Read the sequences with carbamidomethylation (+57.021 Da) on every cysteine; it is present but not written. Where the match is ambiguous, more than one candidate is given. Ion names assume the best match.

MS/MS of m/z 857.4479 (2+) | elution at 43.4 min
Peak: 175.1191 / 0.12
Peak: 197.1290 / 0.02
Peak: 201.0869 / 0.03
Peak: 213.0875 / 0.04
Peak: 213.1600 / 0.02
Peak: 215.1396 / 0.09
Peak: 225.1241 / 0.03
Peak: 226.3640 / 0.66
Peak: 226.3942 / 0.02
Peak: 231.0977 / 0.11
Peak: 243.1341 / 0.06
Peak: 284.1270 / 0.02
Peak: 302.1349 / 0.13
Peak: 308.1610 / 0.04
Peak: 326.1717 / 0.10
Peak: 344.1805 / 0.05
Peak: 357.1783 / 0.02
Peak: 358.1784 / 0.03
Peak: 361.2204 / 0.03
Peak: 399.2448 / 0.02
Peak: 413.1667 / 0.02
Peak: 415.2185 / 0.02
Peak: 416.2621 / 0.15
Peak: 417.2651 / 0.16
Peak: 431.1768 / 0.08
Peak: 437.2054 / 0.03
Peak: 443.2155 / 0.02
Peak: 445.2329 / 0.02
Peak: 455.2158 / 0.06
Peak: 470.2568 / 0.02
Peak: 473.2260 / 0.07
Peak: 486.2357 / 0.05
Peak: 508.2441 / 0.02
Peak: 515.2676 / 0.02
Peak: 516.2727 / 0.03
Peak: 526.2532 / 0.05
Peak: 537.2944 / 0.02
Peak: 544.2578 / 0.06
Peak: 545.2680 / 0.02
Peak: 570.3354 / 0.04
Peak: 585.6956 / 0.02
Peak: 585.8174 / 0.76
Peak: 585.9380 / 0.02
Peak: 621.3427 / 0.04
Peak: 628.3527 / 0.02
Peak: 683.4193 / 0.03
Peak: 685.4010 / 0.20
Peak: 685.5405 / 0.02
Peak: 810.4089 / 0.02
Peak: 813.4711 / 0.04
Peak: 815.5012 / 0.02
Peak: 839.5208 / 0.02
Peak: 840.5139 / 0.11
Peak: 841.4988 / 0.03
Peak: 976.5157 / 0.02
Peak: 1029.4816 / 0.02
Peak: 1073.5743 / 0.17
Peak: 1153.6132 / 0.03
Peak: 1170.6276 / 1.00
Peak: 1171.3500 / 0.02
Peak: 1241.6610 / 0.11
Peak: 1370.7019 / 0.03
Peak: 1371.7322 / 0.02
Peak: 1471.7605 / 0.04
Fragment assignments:
- y1, 175.1191
- int. EA, 201.0869
- int. TE-H2O, 213.0875
- a2, 215.1396
- b2-H2O, 225.1241
- int. TE, 231.0977
- b2, 243.1341
- int. TEA-H2O, 284.1270
- int. TEA, 302.1349
- b3-H2O, 326.1717
- b3, 344.1805
- int. PPY, 358.1784
- y3, 361.2204
- int. ITEA, 415.2185
- a4, 445.2329
- b4-H2O, 455.2158
- b4, 473.2260
- int. PPYQ, 486.2357
- b5-H2O, 526.2532
- y9++, 537.2944
- b5, 544.2578
- y5-H2O, 570.3354
- y10++, 585.8174
- y11++, 621.3427
- y6, 685.4010
- y7, 813.4711
- y8, 976.5157
- b9, 1029.4816
- y9, 1073.5743
- y10-NH3, 1153.6132
- y10, 1170.6276
- y11, 1241.6610
- y12, 1370.7019
- y13, 1471.7605
Potential peptides:
* EITEAPPYQPQVSVR (99%)
Modifications: none; Molecular formula: C76H120N20O25; Matched intensity: 68%; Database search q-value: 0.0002; Stretches of unproven order: E1-I2, P10-V12, S13-V14

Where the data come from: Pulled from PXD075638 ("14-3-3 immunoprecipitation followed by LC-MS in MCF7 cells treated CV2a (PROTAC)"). Species of origin: Homo sapiens. Sample conditions: strain: MCF7; material: cells; extract: pan-14-3-3 immunoprecipitation. Digestion: trypsin. How were the spectra acquired? On Orbitrap Exploris 480, using HCD.